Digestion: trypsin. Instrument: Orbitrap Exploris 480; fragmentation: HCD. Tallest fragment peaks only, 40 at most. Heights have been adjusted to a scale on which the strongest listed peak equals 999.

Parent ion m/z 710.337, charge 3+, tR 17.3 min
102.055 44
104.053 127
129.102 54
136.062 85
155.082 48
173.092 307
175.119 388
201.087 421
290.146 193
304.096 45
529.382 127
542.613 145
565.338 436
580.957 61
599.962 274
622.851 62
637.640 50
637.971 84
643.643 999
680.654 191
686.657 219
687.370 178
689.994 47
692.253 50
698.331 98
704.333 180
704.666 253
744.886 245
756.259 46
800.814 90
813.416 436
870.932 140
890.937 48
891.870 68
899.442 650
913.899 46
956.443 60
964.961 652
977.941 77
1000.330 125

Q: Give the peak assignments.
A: 102.06 Imm-E, 104.05 Imm-M, 173.09 a2+, 175.12 y1+, 201.09 b2+, 304.10 internal MGD, 529.38 y4+, 565.34 y9++, 599.96 y15+++, 622.85 y10++, 643.64 y16+++, 686.66 y17+++, 687.37 y11++, 704.33 p-H2O+++, 704.67 p-NH3+++, 744.89 y12++, 756.26 b7+, 800.81 b14++, 813.42 y13++, 870.93 y14++, 899.44 y15++, 913.90 b16++, 956.44 y16-NH3++, 964.96 y16++, 977.94 b17++, 1000.33 b9+

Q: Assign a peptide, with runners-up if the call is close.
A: AEMGDHDEDISREDIIKR (prob. 99%)